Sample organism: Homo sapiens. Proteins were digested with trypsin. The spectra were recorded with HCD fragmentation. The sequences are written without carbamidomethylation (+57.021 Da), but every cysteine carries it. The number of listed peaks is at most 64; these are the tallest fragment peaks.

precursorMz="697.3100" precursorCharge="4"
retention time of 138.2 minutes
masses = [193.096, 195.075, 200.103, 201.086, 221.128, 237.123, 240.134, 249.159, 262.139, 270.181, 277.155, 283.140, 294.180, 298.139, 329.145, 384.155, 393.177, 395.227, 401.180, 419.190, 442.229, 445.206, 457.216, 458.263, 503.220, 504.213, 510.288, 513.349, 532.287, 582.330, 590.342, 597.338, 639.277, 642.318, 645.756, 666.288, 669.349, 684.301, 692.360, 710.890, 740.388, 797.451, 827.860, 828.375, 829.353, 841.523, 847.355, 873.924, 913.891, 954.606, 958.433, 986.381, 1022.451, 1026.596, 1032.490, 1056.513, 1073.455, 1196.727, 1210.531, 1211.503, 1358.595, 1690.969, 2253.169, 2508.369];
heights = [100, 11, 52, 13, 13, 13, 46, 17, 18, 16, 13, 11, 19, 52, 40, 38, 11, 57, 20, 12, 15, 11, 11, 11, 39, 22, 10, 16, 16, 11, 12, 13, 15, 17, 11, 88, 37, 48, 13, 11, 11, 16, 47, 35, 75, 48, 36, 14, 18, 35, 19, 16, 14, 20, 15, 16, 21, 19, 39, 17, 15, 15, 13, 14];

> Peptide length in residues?
The peptide has 24 residues.

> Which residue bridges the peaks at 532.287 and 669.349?
Peak-to-peak difference 137.062; matches histidine (H), residue mass 137.059.

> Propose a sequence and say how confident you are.
QATYGYYLGN[Deamidated]PAEFHDSSDHHTFK
Posterior probability: 95%

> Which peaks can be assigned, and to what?
200.103 (b2), 201.086 (internal AE), 277.155 (y2-NH3), 283.140 (b3-H2O), 294.180 (y2), 298.139 (internal PAE), 384.155 (internal YGY), 393.177 (internal ATYG), 395.227 (y3), 445.206 (internal PAEF), 503.220 (b5-H2O), 504.213 (b5-NH3), 532.287 (y4), 666.288 (b6-H2O), 669.349 (y5), 684.301 (b6), 827.860 (y14^2), 829.353 (y21^3), 847.355 (b7), 913.891 (y16^2), 958.433 (y8), 1073.455 (y9), 1210.531 (y10)

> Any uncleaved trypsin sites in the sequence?
No missed cleavages.